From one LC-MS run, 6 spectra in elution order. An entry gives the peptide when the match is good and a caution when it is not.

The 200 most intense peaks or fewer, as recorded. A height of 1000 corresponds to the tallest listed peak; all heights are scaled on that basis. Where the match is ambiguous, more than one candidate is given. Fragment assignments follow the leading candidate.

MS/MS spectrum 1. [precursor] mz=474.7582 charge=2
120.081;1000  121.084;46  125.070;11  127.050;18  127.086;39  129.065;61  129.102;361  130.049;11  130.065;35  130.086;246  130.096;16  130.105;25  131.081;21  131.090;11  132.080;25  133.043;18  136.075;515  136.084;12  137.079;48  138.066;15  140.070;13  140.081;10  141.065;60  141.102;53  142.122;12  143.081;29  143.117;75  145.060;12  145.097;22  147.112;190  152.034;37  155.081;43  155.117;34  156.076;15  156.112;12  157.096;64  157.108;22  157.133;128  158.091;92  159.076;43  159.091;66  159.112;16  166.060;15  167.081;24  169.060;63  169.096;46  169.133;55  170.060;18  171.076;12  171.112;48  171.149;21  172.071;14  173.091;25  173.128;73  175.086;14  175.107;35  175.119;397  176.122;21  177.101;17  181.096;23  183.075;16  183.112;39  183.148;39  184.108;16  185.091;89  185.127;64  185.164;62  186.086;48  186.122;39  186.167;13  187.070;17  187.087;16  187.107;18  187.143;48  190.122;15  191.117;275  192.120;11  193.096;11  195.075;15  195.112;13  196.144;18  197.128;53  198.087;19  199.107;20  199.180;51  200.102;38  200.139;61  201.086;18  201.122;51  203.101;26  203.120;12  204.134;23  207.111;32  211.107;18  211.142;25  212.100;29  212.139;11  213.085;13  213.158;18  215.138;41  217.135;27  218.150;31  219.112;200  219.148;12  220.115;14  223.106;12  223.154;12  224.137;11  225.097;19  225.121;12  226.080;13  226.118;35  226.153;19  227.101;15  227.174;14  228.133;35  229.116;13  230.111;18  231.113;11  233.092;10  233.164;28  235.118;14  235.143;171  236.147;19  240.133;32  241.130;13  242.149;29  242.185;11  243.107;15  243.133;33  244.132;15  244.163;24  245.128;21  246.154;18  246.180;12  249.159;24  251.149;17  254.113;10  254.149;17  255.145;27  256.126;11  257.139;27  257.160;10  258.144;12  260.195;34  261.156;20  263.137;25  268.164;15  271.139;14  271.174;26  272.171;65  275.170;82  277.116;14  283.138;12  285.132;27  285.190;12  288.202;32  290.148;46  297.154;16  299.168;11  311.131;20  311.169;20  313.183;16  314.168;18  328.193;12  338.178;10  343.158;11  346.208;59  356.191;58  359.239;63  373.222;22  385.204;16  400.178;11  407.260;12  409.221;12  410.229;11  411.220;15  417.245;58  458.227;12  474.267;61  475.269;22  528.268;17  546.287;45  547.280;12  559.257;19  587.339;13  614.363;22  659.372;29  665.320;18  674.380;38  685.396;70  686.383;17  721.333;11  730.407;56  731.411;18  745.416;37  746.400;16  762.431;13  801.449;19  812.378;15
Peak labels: 175.119 y1+, 288.202 y2+, 417.245 y3+, 546.287 y4+, 659.372 y5+, 730.407 y6+, 801.449 y7+, 219.112 b2+, 290.148 b3+, 157.108 y1-H2O+, 158.091 y1-NH3+, 271.174 y2-NH3+, 191.117 a2+, 314.168 internal-AIE, 385.204 internal-AAIE, 120.081 imm F, 121.084 imm F iso1, 176.122 y1+ iso1, 192.120 a2+ iso1, 220.115 b2+ iso1, 731.411 y6+ iso1
Best match: FAAIEEIR 95%
Error: -6.1 ppm
Stretches of unproven order: none

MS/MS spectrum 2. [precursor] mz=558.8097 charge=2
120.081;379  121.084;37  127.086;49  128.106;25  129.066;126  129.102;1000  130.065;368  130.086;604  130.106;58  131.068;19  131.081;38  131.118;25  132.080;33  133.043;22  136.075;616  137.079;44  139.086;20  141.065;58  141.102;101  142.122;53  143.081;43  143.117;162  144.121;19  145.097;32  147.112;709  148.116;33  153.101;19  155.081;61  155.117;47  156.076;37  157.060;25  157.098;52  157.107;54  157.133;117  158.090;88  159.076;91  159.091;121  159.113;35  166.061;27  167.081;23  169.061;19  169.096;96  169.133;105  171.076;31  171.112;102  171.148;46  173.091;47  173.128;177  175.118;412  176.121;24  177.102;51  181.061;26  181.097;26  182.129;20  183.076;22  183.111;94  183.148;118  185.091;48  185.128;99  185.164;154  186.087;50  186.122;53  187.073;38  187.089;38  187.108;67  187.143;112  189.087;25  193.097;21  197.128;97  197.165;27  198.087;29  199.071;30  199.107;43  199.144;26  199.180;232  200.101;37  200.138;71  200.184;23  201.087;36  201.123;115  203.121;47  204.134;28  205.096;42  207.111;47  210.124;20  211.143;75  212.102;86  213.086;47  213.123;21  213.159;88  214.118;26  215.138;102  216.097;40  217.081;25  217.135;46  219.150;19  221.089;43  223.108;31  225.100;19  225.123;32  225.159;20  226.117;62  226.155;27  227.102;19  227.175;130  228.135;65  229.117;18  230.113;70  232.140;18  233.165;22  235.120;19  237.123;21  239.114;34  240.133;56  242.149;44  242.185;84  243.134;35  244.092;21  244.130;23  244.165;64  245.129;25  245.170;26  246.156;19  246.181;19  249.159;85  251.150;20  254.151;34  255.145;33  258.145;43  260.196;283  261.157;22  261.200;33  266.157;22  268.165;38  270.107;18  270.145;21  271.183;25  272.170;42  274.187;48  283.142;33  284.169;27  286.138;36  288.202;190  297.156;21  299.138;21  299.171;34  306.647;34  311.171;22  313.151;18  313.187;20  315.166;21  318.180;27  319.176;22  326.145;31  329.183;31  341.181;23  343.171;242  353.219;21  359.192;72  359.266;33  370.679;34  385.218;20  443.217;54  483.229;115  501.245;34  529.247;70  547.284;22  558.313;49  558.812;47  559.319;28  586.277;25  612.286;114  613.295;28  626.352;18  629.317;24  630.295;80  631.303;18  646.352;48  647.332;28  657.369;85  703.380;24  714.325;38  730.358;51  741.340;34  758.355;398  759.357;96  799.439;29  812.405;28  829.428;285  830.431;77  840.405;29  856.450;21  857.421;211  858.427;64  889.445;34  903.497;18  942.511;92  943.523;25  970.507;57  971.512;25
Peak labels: 147.112 y1+, 260.196 y2+, 359.266 y3+, 244.165 y4++, 343.171 b3+, 529.247 b4+, 630.295 b5+, 758.355 b6+, 857.421 b7+, 970.507 b8+, 129.102 y1-H2O+, 130.086 y1-NH3+, 242.185 y2-H2O+, 326.145 b3-NH3+, 612.286 b5-H2O+, 306.647 b5-H2O++, 370.679 b6-H2O++, 730.358 a6+, 829.428 a7+, 942.511 a8+, 558.812 precursor++, 311.171 internal-TQV-H2O, 329.183 internal-TQV, 159.091 imm W, 130.106 y1-H2O+ iso1, 148.116 y1+ iso1, 261.200 y2+ iso1, 559.319 precursor++ iso1, 613.295 b5-H2O+ iso1, 631.303 b5+ iso1, 759.357 b6+ iso1, 830.431 a7+ iso1, 858.427 b7+ iso1, 971.512 b8+ iso1
Best match: RADWTQVLK 85%
Error: -3.5 ppm
Stretches of unproven order: R1-D3

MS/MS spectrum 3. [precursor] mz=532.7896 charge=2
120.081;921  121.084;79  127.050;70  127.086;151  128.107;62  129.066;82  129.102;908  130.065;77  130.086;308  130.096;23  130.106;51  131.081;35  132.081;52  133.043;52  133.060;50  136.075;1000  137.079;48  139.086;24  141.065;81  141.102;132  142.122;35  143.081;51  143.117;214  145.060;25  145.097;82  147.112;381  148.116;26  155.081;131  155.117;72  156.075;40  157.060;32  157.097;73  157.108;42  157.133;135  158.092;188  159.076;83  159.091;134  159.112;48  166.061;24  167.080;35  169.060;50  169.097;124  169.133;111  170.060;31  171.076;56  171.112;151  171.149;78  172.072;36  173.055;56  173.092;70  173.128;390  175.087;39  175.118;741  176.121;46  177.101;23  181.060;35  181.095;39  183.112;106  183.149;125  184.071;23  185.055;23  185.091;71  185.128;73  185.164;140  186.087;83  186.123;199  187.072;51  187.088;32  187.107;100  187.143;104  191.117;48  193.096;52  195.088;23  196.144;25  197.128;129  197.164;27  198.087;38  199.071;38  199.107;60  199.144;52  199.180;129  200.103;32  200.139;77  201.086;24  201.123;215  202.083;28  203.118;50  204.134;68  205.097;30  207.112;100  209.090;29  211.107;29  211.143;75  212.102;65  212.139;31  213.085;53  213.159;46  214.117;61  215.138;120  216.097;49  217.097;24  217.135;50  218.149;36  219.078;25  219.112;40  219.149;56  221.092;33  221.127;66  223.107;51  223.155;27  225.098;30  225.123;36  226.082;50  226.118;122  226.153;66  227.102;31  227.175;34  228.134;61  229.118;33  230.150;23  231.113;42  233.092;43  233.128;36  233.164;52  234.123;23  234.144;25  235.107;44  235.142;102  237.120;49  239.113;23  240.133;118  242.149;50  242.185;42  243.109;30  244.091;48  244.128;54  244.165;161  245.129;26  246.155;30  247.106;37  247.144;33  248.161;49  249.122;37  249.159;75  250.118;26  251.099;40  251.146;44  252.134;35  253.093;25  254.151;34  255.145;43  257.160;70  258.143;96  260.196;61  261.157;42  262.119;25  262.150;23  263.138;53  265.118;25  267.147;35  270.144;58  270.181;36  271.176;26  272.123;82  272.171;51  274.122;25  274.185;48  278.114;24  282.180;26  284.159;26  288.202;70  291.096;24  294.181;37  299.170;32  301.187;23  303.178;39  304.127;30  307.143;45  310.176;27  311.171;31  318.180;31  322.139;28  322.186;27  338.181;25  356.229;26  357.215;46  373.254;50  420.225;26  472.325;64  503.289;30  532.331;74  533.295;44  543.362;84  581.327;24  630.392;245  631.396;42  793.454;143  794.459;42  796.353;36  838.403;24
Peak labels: 175.118 y1+, 274.185 y2+, 373.254 y3+, 472.325 y4+, 543.362 y5+, 630.392 y6+, 793.454 y7+, 173.055 b2+, 272.123 b3+, 157.108 y1-H2O+, 158.092 y1-NH3+, 257.160 y2-NH3+, 356.229 y3-NH3+, 145.060 a2+, 244.128 a3+, 240.133 internal-SAV-H2O, 258.143 internal-SAV, 270.181 internal-AVV, 304.127 internal-YSA-H2O, 322.139 internal-YSA, 357.215 internal-SAVV, 136.075 imm Y, 137.079 imm Y iso1, 176.121 y1+ iso1, 631.396 y6+ iso1, 794.459 y7+ iso1
Best match: GDVYSAVVVR 98%
Error: -1.5 ppm
Stretches of unproven order: G1-D2

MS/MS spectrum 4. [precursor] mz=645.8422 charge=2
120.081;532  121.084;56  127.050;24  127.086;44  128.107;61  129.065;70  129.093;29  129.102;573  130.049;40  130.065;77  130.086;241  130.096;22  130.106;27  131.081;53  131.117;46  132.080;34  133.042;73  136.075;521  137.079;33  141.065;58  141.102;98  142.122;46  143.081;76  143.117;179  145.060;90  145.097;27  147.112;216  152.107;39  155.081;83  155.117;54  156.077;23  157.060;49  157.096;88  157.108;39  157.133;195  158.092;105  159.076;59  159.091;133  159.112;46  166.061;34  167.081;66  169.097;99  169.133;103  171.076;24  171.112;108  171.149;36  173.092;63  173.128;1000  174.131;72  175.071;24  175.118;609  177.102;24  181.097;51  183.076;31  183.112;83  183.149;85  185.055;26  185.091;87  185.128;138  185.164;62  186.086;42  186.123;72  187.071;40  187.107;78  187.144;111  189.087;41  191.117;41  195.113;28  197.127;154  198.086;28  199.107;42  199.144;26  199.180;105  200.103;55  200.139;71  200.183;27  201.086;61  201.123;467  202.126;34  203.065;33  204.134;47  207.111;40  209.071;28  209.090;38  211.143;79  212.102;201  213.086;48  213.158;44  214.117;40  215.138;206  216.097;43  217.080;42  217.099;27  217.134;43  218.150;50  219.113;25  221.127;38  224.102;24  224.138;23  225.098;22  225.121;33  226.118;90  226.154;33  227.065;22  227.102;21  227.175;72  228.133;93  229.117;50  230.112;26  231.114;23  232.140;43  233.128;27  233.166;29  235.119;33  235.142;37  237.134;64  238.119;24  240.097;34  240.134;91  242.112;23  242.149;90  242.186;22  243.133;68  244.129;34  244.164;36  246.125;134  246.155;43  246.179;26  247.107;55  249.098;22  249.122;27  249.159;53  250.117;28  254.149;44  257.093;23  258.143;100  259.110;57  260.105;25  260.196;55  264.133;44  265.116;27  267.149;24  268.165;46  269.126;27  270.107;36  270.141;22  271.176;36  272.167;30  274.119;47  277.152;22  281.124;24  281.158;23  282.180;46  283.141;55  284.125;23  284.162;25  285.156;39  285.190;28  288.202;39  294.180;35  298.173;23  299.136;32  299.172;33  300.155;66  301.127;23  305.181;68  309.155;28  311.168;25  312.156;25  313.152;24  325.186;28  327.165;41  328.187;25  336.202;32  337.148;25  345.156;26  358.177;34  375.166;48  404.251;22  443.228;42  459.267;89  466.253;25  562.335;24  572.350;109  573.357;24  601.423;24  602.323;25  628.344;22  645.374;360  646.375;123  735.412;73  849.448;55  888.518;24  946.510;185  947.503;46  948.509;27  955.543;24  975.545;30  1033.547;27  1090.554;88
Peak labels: 175.118 y1+, 246.155 y2+, 459.267 y4+, 572.350 y5+, 735.412 y6+, 849.448 y7+, 946.510 y8+, 1033.547 y9+, 1090.554 y10+, 602.323 y11++, 201.123 b2+, 258.143 b3+, 157.108 y1-H2O+, 158.092 y1-NH3+, 183.112 b2-H2O+, 240.134 b3-H2O+, 327.165 b4-H2O+, 173.128 a2+, 224.102 internal-GSP-H2O, 242.112 internal-GSP, 281.124 internal-SPN-H2O, 285.156 internal-NVA, 299.136 internal-SPN, 375.166 internal-PNY, 136.075 imm Y, 137.079 imm Y iso1, 174.131 a2+ iso1, 202.126 b2+ iso1, 573.357 y5+ iso1
Best match: SLGSPNYINVAR 99%
Error: -2.3 ppm
Stretches of unproven order: N9-V10

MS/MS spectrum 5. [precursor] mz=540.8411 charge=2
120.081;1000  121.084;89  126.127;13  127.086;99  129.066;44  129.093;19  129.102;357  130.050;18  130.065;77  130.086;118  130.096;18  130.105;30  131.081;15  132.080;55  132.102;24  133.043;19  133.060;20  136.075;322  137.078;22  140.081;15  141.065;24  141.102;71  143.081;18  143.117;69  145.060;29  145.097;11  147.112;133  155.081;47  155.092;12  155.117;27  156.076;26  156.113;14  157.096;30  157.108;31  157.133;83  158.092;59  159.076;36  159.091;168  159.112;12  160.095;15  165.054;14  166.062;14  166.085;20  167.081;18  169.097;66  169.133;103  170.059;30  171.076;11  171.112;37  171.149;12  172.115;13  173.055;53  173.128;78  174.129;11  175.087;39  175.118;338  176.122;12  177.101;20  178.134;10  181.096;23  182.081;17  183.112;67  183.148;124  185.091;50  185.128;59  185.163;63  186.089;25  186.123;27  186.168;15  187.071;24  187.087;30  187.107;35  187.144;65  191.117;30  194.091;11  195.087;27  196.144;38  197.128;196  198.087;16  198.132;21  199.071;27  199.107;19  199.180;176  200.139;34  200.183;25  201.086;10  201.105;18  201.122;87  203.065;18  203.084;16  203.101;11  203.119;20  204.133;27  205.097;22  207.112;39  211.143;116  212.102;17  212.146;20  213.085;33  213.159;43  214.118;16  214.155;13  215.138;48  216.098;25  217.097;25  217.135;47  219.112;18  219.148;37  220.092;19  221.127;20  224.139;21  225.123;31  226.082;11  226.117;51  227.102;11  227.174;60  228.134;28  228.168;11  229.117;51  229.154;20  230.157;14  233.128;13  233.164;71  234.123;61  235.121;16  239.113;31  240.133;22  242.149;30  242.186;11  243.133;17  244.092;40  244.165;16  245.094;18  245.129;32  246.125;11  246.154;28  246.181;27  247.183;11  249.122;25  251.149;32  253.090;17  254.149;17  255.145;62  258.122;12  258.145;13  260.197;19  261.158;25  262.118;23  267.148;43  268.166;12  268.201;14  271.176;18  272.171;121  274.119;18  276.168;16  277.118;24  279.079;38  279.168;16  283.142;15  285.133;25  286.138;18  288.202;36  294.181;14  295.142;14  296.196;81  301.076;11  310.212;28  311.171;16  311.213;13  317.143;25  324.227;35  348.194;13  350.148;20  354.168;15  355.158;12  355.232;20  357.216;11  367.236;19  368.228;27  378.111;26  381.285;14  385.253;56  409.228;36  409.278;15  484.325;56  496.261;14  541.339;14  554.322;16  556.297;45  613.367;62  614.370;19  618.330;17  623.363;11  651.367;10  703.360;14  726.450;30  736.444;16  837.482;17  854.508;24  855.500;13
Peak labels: 175.118 y1+, 288.202 y2+, 385.253 y3+, 484.325 y4+, 613.367 y5+, 726.450 y6+, 854.508 y7+, 227.174 b2+, 355.232 b3+, 157.108 y1-H2O+, 158.092 y1-NH3+, 271.176 y2-NH3+, 368.228 y3-NH3+, 837.482 y7-NH3+, 199.180 a2+, 176.122 y1+ iso1, 200.183 a2+ iso1, 614.370 y5+ iso1
Best match: LLQIEVPLR 45%; LLQIEVPIR 45%

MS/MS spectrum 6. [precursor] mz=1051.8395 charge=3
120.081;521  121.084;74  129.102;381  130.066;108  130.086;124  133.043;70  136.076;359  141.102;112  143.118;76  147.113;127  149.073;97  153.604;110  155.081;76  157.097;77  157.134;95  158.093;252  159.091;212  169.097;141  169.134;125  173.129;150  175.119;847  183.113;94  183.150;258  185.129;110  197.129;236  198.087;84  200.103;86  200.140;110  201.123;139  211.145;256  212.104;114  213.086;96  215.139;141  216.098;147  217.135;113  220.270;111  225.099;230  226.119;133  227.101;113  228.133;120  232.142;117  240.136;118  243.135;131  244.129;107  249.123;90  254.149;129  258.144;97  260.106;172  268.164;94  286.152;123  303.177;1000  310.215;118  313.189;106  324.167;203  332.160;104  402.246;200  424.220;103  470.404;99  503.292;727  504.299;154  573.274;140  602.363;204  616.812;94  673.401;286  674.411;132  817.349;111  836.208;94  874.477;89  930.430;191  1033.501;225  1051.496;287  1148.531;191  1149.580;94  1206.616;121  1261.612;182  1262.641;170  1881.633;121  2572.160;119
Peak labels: no assignments
Best match: unidentified

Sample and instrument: Long-term metaproteomics, resolved with metagenomes, was combined with ex situ kinetic tests to study the ecophysiology of a nitrous oxide (N2O)-emitting wastewater treatment plant community across seasons. The aim was to find the environmental and operational triggers of nitrification imbalance that lead to N2O emissions. Runs are activated sludge biomass samples collected over time. Sample details: organism: wastewater treatment plant microbial community; extract: total protein, tryptic peptides. Proteins were proteolysed with trypsin. Fragmentation was carried out by HCD, with Q Exactive Plus as the instrument.